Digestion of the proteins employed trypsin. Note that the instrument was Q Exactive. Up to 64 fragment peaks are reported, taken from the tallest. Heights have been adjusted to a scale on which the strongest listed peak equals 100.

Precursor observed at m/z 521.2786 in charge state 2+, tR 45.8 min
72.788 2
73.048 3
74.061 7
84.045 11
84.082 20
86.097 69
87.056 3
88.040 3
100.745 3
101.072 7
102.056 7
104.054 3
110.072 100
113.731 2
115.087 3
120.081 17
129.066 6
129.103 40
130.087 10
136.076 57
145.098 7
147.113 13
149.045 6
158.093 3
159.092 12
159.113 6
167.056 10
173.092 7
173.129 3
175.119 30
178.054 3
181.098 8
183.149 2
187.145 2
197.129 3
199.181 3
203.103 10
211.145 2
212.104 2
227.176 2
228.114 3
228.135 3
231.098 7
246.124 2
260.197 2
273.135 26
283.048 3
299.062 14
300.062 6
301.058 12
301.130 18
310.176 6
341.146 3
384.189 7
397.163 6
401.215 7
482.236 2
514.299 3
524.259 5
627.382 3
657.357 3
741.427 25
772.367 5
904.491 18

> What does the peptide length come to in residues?
The peptide has 8 residues.

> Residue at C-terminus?
That is arginine (R).

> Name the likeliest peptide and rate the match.
HYNLLPER, probability 0.99

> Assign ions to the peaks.
84.05 is Imm-E-H2O; 86.10 is Imm-L/I; 87.06 is Imm-N; 102.06 is Imm-E; 110.07 is Imm-H; 136.08 is Imm-Y; 158.09 is y1-NH3; 175.12 is y1; 183.15 is int(LP-CO); 199.18 is int(LL-CO); 211.15 is int(LP); 227.18 is int(LL); 228.14 is int(NL); 273.14 is a2; 301.13 is b2; 384.19 is y3-NH3; 397.16 is b3-H2O; 401.22 is y3; 514.30 is y4; 627.38 is y5; 741.43 is y6; 904.49 is y7

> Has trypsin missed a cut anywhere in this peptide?
None were missed.

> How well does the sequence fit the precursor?
The theoretical value, m/z 521.2774, yields a relative error of +2.2 ppm.

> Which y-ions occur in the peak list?
y1, y3, y4, y5, y6 and y7.

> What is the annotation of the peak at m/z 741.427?
m/z 741.427, ion y6, the last 6 residues (NLLPER), charge 1+.